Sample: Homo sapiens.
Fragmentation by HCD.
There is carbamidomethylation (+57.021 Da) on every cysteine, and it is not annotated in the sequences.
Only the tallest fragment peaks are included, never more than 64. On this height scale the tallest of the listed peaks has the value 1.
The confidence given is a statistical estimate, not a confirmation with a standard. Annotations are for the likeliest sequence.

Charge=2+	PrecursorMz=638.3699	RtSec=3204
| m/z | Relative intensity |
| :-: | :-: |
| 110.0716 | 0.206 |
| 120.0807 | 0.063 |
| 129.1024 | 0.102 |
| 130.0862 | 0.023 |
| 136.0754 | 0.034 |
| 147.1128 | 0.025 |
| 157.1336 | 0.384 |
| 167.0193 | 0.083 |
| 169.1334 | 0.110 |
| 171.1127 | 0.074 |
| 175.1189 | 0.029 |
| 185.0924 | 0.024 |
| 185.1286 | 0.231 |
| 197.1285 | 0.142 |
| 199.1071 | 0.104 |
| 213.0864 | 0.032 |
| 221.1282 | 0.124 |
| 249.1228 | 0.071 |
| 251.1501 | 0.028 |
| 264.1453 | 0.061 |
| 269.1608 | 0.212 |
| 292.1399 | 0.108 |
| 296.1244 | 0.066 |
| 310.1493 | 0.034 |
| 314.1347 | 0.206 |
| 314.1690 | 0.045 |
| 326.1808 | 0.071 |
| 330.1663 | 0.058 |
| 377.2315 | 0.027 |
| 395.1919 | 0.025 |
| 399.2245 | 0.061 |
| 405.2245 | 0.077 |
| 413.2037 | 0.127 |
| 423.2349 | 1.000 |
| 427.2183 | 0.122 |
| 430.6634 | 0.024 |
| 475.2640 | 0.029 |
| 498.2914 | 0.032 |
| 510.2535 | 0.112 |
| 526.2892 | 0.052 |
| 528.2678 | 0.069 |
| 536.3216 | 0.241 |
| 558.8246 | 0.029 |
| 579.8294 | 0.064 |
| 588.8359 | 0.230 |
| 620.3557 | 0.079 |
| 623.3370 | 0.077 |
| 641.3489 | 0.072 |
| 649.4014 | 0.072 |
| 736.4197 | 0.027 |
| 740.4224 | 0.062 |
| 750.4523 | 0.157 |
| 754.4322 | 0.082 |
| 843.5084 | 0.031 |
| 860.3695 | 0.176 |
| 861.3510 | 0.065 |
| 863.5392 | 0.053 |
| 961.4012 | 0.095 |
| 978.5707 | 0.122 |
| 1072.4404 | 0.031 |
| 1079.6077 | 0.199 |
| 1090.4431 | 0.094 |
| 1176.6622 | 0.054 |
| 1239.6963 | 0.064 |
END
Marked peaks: 110.0716 [immonium H], 169.1334 [a2], 171.1127 [int. PT-CO], 197.1285 [b2], 199.1071 [int. PT], 251.1501 [y2-H2O], 269.1608 [y2], 292.1399 [int. PGH], 296.1244 [int. PTD-H2O], 314.1347 [int. PTD], 326.1808 [y3], 330.1663 [int. TDL], 395.1919 [b4-H2O], 405.2245 [y4-H2O], 413.2037 [b4], 423.2349 [y4], 427.2183 [int. PTDL], 498.2914 [a5], 526.2892 [b5], 528.2678 [int. PTDLT], 536.3216 [y5], 579.8294 [y11-H2O++], 588.8359 [y11++], 641.3489 [int. PTDLTL], 649.4014 [y6], 740.4224 [b7], 750.4523 [y7], 863.5392 [y8], 978.5707 [y9], 1079.6077 [y10], 1176.6622 [y11]
Candidate: VPTDLTLLPGHL - 99%
Theoretical neutral mass: 1274.7234 Da
Matched intensity: 63%
From protein: Signal-transducing adaptor protein 2 (STAP2, Q9UGK3)
Protein positions: 121-132
Order not shown by the fragments: H11-L12